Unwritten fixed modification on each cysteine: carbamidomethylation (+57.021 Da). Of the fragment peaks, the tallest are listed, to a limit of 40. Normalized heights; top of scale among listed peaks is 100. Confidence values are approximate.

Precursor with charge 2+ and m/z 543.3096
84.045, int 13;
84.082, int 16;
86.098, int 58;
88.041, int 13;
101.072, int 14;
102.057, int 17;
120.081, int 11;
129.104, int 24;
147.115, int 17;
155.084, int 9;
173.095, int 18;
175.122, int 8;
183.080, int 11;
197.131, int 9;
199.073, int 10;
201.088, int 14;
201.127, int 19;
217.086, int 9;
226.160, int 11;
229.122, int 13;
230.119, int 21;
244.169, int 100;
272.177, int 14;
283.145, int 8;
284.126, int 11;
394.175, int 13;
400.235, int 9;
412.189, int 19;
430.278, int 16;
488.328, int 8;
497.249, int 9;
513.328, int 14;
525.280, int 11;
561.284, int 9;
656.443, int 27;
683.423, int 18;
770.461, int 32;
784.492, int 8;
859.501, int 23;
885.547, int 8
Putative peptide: ESVSGLLQPR [very high]
Modifications: none
Chemical formula: C46H80N14O16
Monoisotopic mass: 1084.5877 Da
Bonds covered: 7 of 9
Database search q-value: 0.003
Organism: Homo sapiens
Peptide ends: one end was not made by the enzyme
Residues the ladder does not order: E1-S2, G5-L6
Annotated peaks: 84.05 [immonium E-H2O], 86.10 [immonium L/I], 101.07 [immonium Q], 102.06 [a1], 175.12 [y1], 199.07 [b2-H2O], 217.09 [b2], 272.18 [y2], 400.24 [y3], 513.33 [y4], 683.42 [y6], 770.46 [y7]

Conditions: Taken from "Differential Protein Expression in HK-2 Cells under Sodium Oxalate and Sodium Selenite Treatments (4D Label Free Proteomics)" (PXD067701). Derived from Homo sapiens. Conditions of this sample: strain: HK-2; material: cells; treatment: sodium oxalate. Cleaved with trypsin. Precursors were fragmented using HCD; instrument: Q Exactive.